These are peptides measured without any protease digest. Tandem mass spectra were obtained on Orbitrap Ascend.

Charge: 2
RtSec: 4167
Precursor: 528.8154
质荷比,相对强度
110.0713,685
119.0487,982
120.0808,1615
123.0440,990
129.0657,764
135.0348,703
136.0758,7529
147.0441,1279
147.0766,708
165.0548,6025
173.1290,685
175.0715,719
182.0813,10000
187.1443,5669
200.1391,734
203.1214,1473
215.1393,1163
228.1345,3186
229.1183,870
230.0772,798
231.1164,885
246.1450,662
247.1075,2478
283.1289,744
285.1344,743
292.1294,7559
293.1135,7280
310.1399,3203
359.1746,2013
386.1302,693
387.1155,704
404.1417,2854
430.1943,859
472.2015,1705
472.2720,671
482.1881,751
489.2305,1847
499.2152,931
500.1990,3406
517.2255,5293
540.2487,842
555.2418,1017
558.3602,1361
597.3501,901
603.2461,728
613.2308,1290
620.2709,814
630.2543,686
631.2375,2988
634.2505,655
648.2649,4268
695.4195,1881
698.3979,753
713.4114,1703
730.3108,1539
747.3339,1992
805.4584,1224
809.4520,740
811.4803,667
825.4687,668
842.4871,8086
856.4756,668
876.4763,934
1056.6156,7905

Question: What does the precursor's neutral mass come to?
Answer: That works out to 1055.616 Da: (m/z − 1.00728) × 2.

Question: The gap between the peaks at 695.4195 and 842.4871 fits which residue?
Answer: Subtraction gives 147.0676, which matches the residue mass of phenylalanine (F) (147.0684).

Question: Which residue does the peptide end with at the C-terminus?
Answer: Leucine or isoleucine, symbol L/I.

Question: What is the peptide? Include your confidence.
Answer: TLFHKALNL (99%)

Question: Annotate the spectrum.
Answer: 842.49 [y7] | 1056.62 [p] | 187.14 [a2] | 228.13 [y2-H2O] | 695.42 [y6] | 120.08 [imm F] | 558.36 [y5] | 215.14 [b2] | 229.12 [y2-NH3] | 698.40 [b6] | 110.07 [imm H] | 825.47 [y7-NH3] | 811.48 [b7] | 246.15 [y2]
Apparently also in the isolation window: SSDNIMVQY [z=2] - 175.07 [b2] | 182.08 [y1] | 310.14 [y2] | 404.14 [b4] | 517.23 [b5] | 540.25 [y4] | 648.26 [b6] | 747.33 [b7]